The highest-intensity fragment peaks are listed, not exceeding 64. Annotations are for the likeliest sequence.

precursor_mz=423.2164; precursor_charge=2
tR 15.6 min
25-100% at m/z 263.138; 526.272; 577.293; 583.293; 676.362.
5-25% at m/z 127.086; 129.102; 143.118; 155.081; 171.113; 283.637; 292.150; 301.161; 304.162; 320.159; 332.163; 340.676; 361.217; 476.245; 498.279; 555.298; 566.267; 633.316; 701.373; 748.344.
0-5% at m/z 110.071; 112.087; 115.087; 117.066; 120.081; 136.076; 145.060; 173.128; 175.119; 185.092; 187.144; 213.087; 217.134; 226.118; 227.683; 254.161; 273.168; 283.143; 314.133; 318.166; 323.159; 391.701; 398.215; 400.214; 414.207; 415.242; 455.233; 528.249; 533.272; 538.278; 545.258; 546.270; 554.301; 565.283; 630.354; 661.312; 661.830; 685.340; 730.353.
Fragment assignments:
mz,ion
112.087,immonium R-NH3
117.066,a2
145.060,b2
175.119,y1
273.168,a3
301.161,b3
398.215,b4
414.207,parent-H2O 2+
701.373,y6
Likeliest peptide: GSRPSDAR
Match confidence: 80%
Looks chimeric with: GIVTDSVR (2+, m/z 423.74): b2 171.113, y3 361.217, y4 476.245, y5 577.293, y6 676.362

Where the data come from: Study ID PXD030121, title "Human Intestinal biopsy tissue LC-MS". Species: Homo sapiens. Conditions of this sample: material: colon biopsy tissue; clinical group: severe ulcerative colitis; treatment: none (no infliximab history). Proteins were digested with trypsin. Fragmentation: HCD; instrument: Orbitrap Exploris 480.